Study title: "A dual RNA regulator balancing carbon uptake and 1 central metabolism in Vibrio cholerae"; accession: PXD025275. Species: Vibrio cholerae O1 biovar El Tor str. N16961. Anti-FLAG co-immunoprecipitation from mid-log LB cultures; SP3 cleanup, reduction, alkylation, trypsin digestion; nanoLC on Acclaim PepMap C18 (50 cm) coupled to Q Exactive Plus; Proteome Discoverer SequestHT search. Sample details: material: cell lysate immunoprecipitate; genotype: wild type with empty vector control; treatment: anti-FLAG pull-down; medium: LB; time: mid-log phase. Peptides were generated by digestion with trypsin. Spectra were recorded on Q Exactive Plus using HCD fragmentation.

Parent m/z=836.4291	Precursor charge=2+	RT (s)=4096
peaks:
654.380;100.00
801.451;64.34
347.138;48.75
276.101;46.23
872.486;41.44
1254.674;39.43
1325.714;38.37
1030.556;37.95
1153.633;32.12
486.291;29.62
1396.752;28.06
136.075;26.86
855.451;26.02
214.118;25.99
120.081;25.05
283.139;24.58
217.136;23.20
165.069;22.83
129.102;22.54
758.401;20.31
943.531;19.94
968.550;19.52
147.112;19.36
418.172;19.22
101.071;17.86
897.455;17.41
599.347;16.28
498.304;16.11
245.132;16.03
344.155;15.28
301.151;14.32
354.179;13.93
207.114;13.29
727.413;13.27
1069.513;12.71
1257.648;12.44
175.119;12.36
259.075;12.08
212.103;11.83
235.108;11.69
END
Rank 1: M(+15.99)QAATGQLQQTHTLK (confidence 99%)
Elemental formula: C69H118N22O24S
Backbone bonds with an ion: 9 of 14
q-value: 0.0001
Order not fixed by the main ion series: M1-Q2, G6-Q7, L8-Q9, H12-L14
Fragment ions: 101.071: imm(Q), 129.102: y1-H2O, 147.112: y1, 212.103: b2-CH4SO, 259.075: b2-NH3, 276.101: b2, 283.139: b3-CH4SO, 301.151: int AATG, 347.138: b3, 354.179: b4-CH4SO, 418.172: b4, 498.304: y4, 599.347: y5, 727.413: y6, 968.550: y8, 1153.633: y10, 1254.674: y11, 1325.714: y12, 1396.752: y13